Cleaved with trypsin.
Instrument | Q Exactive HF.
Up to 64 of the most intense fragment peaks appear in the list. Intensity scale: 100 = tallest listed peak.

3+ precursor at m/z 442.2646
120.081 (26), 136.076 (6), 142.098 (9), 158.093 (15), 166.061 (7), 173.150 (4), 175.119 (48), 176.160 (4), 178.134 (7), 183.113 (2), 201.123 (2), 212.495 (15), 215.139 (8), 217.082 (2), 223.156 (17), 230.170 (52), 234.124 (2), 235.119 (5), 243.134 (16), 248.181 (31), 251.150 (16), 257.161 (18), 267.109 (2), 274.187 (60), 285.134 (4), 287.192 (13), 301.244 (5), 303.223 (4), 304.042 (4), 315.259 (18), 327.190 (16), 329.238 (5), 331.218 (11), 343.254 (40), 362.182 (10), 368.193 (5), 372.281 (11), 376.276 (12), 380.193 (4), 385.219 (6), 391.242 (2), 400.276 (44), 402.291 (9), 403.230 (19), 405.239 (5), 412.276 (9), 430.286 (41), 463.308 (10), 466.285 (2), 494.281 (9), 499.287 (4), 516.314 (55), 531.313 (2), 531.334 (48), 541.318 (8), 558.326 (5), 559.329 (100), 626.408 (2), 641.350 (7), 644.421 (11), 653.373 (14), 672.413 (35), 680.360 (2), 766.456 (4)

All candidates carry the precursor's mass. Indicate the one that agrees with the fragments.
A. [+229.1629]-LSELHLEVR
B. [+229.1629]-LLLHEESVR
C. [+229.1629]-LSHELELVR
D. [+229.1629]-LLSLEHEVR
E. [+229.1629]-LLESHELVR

(A)
Number of matched b and y ions: 12 for A, 3 for B, 6 for C, 4 for D and 8 for E.

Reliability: confident, 99%
Peak assignments: 158.09 y1-NH3+; 175.12 y1+; 215.14 internal EL-CO; 217.08 internal SE; 223.16 internal LH-CO; 230.17 intact tag; 243.13 internal EL; 251.15 internal LH; 257.16 y2-NH3+; 274.19 y2+; 315.26 a1+; 327.19 y5++; 343.25 b1+; 362.18 internal ELH-H2O; 380.19 internal ELH; 385.22 y3-H2O+; 402.29 a2+; 403.23 y3+; 405.24 b5++; 412.28 b2-H2O+; 430.29 b2+; 499.29 y4-NH3+; 516.31 y4+; 531.33 a3+; 541.32 b3-H2O+; 559.33 b3+; 644.42 a4+; 653.37 y5+; 672.41 b4+; 766.46 y6+